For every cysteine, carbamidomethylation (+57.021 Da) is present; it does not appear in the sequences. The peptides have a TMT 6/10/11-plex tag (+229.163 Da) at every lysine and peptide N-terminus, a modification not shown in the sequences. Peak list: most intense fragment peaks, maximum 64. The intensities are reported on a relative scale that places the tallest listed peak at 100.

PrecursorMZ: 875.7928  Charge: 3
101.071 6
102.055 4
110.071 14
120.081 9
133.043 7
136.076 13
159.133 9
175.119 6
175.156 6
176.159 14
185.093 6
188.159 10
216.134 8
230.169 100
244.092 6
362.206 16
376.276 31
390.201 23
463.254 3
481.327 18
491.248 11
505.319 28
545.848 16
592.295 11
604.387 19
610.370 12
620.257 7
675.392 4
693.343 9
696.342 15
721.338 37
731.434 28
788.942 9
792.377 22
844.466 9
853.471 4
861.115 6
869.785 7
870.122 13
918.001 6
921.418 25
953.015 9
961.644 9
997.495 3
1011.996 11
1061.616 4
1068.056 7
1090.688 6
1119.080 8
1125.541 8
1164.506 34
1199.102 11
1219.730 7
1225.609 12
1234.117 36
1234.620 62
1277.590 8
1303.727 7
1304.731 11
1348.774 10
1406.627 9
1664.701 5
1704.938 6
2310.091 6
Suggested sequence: CTTEAEQDIEEEKVEK
Assignment confidence: 0.99
PTMs: only the fixed ones | Elemental formula: C102[13C]12H188N23[15N]3O41S | Calculated mass: 2624.3460 Da | Precursor mass error: +4.0 ppm | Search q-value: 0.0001 | From protein: RELT-like protein 1 (RELL1, Q8IUW5) | Residues: 88-103 | Organism: Homo sapiens
Fragment assignments: 376.276 [y1], 505.319 [y2], 604.387 [y3], 961.644 [y4], 481.327 [y4 2+], 1090.688 [y5], 545.848 [y5 2+], 1219.730 [y6], 610.370 [y6 2+], 1348.774 [y7], 731.434 [y8 2+], 788.942 [y9 2+], 1704.938 [y10], 953.015 [y12 2+], 1068.056 [y14 2+], 390.201 [b1], 491.248 [b2], 592.295 [b3], 721.338 [b4], 792.377 [b5], 921.418 [b6], 1164.506 [b8], 1277.590 [b9], 1406.627 [b10], 1664.701 [b12], 1125.541 [b15 2+], 844.466 [y10-NH3 2+], 362.206 [a1], 463.254 [a2], 693.343 [a4], 869.785 [p-H2O 3+], 870.122 [p-NH3 3+], 244.092 [int QD], 101.071 [Q immonium], 102.055 [E immonium], 133.043 [C(cam) immonium], 230.169 [cleaved tag]

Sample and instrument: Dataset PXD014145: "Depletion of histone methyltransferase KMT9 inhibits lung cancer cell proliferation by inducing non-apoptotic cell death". The sample analysed here came from Homo sapiens. Cells lysed in RapiGest/HEPES, reduced (DTT), alkylated (iodoacetamide), two-step trypsin digestion, iST desalting, TMT-10plex labelling, high-pH reversed-phase fractionation; nanoLC C18 on Q Exactive Plus, DDA top-10. Recorded for this sample: strain: A549; material: cells; time: 3 days after transfection; medium: DMEM with 10% fetal calf serum; mixed conditions: siControl and siKMT9alpha knock-down, 4 replicates each. Digestion protease: trypsin. Tandem mass spectra were obtained by HCD.